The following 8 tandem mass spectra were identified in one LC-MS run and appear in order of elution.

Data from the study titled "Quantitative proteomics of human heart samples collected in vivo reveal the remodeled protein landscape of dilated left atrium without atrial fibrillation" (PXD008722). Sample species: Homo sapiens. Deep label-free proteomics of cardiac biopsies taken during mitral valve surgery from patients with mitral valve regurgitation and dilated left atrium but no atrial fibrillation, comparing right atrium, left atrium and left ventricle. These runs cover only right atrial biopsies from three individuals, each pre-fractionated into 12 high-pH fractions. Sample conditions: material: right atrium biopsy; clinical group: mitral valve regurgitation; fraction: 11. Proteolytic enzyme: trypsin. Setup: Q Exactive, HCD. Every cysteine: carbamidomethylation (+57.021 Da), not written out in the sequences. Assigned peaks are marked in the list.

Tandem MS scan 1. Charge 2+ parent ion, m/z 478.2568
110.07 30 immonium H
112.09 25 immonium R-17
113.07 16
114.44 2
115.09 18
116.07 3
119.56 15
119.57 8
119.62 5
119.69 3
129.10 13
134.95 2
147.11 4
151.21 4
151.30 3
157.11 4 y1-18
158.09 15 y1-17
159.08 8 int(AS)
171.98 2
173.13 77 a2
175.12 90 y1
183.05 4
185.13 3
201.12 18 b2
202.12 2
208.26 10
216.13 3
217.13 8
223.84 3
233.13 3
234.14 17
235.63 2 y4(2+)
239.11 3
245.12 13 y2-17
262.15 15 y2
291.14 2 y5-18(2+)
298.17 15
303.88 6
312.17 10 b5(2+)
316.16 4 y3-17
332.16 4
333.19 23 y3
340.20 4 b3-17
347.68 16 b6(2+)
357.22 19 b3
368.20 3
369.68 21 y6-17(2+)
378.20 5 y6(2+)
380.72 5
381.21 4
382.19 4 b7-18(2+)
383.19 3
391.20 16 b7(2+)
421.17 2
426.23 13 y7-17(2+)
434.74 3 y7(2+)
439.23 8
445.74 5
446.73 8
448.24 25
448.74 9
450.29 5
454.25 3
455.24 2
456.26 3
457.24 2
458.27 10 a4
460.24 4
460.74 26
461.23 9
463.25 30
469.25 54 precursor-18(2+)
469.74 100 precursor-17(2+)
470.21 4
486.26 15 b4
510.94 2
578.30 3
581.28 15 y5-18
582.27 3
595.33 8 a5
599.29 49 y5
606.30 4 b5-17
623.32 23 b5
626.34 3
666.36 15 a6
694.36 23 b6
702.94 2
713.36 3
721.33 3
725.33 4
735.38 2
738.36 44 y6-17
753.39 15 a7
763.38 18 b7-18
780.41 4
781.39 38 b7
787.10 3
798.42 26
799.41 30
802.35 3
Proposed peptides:
* SLREHASR, secure, 99%
Elemental formula: C38H66N16O13
Measured neutral mass: 954.499 Da
Order not shown by the fragments: none

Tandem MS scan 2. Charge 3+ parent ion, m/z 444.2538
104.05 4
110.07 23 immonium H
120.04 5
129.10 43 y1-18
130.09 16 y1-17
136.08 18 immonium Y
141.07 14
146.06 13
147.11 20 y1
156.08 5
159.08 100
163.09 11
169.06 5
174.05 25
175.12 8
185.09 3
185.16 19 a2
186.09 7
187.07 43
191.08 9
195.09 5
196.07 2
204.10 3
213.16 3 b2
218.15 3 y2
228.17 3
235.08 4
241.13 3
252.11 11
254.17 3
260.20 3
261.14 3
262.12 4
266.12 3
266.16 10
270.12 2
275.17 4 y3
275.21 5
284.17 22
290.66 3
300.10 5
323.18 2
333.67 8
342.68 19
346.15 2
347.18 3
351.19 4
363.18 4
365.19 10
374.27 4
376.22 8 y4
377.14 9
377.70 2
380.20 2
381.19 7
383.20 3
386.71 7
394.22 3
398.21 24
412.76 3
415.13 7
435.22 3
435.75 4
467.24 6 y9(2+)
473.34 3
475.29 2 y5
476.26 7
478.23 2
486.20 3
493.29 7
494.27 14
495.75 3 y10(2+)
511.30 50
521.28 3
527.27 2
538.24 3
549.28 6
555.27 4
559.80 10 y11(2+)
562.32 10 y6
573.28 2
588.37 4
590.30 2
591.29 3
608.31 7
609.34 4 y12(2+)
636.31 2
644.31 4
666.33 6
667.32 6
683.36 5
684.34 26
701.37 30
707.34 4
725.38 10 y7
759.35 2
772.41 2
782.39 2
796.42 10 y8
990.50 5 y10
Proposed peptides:
* LVKGHAYSVTGAK, secure, 99%
Elemental formula: C60H99N17O17
Measured neutral mass: 1329.740 Da
Order not shown by the fragments: none

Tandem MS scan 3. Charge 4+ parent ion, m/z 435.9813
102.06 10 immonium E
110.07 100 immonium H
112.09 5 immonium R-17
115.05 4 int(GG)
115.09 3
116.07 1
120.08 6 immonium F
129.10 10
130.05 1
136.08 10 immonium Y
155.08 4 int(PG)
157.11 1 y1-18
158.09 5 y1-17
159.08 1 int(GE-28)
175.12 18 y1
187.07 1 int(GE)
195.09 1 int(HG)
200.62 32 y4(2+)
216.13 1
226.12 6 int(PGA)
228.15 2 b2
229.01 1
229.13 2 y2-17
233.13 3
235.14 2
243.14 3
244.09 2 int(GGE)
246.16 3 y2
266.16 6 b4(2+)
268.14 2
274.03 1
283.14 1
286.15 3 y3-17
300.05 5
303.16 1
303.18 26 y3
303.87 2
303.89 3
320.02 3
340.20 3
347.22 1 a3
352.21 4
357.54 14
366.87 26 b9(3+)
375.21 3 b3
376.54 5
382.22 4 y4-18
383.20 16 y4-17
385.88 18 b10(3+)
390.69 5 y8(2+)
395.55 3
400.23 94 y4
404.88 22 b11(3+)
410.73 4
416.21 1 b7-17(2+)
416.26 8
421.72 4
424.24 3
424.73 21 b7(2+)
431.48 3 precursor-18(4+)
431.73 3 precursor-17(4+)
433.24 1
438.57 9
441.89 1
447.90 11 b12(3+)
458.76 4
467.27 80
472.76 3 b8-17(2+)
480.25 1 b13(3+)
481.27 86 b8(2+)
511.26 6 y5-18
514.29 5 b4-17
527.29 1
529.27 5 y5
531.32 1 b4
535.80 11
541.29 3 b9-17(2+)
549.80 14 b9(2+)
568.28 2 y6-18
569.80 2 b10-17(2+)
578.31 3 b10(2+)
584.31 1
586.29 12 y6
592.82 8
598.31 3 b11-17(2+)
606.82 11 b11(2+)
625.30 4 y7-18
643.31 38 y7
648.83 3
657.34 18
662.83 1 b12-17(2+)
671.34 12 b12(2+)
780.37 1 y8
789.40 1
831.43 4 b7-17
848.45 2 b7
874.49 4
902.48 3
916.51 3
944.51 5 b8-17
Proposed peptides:
* RAFRPYGLHGGEPGAR, secure, 99%
Elemental formula: C77H117N27O20
Measured neutral mass: 1739.896 Da
Order not shown by the fragments: R1-A2, P5-G7

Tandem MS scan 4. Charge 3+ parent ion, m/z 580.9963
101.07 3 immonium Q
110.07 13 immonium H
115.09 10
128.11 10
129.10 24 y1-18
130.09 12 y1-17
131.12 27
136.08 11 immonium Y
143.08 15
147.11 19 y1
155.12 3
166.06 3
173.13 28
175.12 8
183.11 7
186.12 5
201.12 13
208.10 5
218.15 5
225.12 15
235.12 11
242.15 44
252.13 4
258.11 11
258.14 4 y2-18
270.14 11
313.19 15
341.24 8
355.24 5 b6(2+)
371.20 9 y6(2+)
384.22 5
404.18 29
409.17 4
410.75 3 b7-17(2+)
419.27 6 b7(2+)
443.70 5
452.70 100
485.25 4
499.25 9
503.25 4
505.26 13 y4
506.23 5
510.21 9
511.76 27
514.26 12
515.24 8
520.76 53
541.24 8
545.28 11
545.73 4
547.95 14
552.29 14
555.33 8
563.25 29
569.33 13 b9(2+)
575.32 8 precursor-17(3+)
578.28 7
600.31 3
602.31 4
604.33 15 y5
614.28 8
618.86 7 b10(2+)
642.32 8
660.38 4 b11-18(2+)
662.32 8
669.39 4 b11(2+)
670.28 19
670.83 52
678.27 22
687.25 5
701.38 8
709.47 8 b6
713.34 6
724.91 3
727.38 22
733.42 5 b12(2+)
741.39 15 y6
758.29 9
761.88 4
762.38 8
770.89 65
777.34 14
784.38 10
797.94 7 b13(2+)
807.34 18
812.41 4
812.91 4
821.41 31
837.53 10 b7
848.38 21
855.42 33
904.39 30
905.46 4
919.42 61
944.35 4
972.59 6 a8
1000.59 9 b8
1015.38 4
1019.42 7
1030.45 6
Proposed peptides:
* KRLTPLQYHVTQEK, probable, 90%
Elemental formula: C78H129N23O22
Measured neutral mass: 1739.967 Da
Order not shown by the fragments: K1-L6
Likely also present: LQAAVDGPM[Oxidation]DK (2+), giving b2 242.15, b3 313.19, b4 384.22, y4 506.23, y5 563.25, y6 678.27, y7 777.34, y8 848.38, y9 919.42

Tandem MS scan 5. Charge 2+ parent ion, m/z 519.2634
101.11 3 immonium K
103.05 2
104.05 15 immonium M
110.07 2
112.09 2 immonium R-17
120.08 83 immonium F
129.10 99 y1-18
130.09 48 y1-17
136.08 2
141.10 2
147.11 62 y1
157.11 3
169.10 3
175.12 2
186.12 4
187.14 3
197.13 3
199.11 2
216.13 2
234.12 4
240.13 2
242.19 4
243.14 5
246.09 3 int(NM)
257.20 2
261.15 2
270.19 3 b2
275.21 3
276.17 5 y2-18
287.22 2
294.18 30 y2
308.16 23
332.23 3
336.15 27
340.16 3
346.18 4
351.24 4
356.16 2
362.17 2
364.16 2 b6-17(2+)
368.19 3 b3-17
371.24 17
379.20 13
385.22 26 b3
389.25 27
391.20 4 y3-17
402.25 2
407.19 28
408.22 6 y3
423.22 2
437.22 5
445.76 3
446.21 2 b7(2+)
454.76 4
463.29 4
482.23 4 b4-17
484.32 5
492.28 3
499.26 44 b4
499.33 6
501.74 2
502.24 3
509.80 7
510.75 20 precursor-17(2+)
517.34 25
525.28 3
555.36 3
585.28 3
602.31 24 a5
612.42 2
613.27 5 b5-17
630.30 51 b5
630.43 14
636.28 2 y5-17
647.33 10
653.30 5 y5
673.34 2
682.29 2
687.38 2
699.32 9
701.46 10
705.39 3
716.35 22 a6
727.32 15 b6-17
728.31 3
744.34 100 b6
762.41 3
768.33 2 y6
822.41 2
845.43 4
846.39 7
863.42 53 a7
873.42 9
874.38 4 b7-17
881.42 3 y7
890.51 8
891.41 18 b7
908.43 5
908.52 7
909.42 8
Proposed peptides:
* RLDNMNFK, secure, 99%
Elemental formula: C44H72N14O13S
Measured neutral mass: 1036.512 Da
Order not shown by the fragments: none

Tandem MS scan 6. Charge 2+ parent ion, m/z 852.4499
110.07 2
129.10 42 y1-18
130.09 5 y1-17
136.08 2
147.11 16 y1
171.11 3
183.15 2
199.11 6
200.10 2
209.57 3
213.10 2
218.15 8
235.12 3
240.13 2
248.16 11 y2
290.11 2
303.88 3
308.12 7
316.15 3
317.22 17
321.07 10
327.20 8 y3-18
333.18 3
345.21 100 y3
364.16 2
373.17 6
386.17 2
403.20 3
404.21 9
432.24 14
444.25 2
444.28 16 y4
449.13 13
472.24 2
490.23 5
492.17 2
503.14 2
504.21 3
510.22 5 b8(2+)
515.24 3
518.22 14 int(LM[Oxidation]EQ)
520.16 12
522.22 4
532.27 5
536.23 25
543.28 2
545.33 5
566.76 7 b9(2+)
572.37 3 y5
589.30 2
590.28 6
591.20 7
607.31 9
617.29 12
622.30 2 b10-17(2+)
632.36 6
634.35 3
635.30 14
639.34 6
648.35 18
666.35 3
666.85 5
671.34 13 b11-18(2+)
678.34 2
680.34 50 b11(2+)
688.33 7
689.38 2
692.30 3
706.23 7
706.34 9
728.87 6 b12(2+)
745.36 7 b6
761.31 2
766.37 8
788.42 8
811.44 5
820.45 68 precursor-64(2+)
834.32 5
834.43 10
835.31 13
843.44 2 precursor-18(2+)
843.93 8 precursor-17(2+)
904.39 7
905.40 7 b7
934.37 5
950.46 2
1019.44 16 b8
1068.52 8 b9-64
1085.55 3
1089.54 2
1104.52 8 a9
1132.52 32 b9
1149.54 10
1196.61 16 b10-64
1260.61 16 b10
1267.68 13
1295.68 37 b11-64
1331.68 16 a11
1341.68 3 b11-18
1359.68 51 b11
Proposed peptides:
* RLM[Oxidation]EQACNIKVPTK, secure, 99%
Elemental formula: C71H126N22O22S2
Measured neutral mass: 1702.885 Da
Order not shown by the fragments: R1-A6

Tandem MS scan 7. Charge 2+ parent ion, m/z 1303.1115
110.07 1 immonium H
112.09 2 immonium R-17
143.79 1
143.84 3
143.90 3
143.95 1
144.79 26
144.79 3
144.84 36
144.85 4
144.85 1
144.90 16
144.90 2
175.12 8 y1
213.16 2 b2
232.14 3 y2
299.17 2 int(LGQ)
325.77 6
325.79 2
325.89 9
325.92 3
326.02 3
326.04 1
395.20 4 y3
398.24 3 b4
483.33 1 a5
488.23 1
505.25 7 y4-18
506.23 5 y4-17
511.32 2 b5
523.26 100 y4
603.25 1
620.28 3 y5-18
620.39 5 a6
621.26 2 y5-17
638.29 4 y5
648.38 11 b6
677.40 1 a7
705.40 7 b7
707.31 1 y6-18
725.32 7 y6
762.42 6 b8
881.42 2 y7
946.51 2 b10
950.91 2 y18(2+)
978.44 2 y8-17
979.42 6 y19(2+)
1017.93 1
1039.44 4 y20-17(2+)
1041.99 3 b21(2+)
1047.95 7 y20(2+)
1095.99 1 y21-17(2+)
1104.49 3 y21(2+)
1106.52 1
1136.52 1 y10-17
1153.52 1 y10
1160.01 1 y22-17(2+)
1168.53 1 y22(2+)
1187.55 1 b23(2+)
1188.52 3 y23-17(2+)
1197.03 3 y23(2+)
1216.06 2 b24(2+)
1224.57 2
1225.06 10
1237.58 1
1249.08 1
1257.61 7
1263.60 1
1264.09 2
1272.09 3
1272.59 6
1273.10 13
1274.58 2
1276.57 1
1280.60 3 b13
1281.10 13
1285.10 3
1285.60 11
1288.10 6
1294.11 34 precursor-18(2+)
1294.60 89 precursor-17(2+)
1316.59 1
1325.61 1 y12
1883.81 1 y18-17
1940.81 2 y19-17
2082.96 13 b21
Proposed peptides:
* VLGQLHGGPSSCSATGTNRSDQYGR, secure, 99%
Elemental formula: C105H169N37O39S
Measured neutral mass: 2604.208 Da
Order not shown by the fragments: V1-L2, P9-S10, S11-S13, A14-T15, G16-N18

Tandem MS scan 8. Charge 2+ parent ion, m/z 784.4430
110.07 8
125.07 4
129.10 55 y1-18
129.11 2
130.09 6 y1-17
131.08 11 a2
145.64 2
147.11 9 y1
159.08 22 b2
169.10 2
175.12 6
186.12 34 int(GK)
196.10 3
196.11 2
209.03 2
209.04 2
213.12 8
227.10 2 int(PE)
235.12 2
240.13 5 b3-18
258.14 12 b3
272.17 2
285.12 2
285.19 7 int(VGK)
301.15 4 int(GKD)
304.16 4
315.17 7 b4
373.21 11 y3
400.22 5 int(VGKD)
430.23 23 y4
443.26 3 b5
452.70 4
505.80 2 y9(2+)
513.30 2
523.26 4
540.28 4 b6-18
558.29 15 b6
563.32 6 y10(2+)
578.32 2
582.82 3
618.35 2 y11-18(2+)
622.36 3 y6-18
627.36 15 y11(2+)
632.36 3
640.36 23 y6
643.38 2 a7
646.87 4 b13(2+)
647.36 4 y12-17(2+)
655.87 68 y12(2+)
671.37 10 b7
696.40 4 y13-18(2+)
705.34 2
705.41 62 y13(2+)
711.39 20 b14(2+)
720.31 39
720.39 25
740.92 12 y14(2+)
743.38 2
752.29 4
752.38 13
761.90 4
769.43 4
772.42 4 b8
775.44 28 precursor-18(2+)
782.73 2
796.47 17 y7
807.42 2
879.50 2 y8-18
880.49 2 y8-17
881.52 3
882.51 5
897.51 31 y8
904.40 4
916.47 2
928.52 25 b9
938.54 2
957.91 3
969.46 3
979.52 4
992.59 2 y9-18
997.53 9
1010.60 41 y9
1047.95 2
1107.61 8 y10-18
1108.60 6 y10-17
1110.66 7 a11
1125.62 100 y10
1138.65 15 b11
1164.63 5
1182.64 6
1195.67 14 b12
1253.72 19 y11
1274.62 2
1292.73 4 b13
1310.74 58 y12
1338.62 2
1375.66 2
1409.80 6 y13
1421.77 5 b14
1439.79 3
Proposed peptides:
* SAVGKDLTRPLGPEK, secure, 99%
Elemental formula: C68H118N20O22
Measured neutral mass: 1566.871 Da
Order not shown by the fragments: P10-L11